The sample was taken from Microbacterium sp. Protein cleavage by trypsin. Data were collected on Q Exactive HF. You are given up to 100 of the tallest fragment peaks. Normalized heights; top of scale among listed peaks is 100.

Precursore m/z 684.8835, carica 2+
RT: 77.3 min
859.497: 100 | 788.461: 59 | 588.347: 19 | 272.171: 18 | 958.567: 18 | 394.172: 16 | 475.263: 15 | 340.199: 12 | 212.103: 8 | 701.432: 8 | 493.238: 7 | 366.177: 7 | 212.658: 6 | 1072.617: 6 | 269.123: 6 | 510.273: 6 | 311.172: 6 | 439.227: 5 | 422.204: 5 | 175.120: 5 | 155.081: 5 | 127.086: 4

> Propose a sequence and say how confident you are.
AAGPNVASIIGTAAR
P(correct): 0.99
Could also be: none

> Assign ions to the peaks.
y9: 859.497
y8: 788.461
y6: 588.347
y10: 958.567
b5-17: 394.172
y5: 475.263
PN internal: 212.103
y7: 701.432
b6-17: 493.238
y11: 1072.617
GPN internal: 269.123
b6: 510.273
PNV internal: 311.172
y1: 175.120
GP internal: 155.081
GP-28 internal: 127.086

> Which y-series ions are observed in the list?
y1, y5, y6, y7, y8, y9, y10 and y11.

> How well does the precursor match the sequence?
A theoretical m/z of 684.8833 puts the error at +0.2 ppm.

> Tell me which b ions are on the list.
b6.

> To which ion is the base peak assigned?
That peak, m/z 859.497, is y9: the last 9 residues (ASIIGTAAR), charge 1+.